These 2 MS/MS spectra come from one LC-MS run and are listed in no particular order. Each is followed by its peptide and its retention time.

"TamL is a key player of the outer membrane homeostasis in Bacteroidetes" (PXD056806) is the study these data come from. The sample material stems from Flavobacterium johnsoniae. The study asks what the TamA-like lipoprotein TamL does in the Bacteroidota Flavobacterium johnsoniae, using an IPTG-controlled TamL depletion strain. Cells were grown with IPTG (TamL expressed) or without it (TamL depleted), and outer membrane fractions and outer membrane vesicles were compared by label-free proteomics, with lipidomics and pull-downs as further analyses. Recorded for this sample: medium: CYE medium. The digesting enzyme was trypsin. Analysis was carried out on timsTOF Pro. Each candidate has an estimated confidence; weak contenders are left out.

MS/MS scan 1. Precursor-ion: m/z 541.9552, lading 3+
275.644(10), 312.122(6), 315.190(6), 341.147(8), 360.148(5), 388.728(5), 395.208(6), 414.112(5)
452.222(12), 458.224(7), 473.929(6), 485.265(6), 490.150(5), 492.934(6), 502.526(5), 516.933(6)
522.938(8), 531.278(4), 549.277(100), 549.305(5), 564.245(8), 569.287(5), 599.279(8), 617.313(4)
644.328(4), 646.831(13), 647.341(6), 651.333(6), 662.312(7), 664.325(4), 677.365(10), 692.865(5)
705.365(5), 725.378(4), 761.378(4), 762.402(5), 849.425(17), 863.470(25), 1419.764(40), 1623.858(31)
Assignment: GFKDDVVSVKPGYGR (99%)
Assignments:
549.277: y5
1419.764: y13
863.470: y8
452.222: y4
677.365: y6
458.224: internal KDDV
662.312: b6
395.208: y3
388.728: y7(2+)
725.378: b14(2+)
761.378: b7
RT (min): 35.0

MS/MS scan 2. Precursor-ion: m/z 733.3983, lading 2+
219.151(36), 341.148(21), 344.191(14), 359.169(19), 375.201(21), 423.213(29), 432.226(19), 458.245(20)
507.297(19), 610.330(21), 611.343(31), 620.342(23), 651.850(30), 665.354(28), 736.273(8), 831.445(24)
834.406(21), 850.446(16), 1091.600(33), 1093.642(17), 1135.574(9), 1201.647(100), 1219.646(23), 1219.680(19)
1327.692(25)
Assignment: FVQGAISQQGFKR (99%)
Assignments:
1201.647: y11-18
219.151: a2
1091.600: y10
831.445: b8
1219.646: y11
375.201: b3
610.330: y11(2+)
432.226: b4
507.297: y4
850.446: y7
RT (min): 32.2